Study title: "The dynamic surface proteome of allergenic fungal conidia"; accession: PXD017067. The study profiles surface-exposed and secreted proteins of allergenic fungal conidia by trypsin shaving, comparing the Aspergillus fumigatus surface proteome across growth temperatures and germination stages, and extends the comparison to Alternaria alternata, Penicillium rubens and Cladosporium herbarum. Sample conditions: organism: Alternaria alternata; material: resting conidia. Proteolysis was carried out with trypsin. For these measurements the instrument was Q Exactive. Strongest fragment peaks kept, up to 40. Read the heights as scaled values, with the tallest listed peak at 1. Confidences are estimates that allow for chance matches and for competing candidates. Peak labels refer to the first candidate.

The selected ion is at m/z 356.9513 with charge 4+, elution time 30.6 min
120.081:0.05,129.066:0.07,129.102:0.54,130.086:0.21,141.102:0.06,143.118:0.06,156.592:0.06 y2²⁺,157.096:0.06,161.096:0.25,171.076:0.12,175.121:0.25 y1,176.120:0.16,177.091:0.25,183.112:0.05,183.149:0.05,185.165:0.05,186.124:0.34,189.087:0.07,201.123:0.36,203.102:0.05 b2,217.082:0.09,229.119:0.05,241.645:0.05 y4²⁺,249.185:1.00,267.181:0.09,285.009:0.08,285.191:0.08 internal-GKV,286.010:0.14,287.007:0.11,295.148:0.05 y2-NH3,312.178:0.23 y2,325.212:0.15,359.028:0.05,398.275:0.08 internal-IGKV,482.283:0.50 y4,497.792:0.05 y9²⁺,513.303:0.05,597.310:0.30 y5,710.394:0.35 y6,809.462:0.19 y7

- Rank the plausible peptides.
  TTDIGKVLDGLHR
Match probability: 0.99

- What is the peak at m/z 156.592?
  The m/z 156.592 peak is y2²⁺, meaning the last 2 residues (HR), charge 2+.

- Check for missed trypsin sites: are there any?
  Missed cleavages: 1; C-terminal to K6.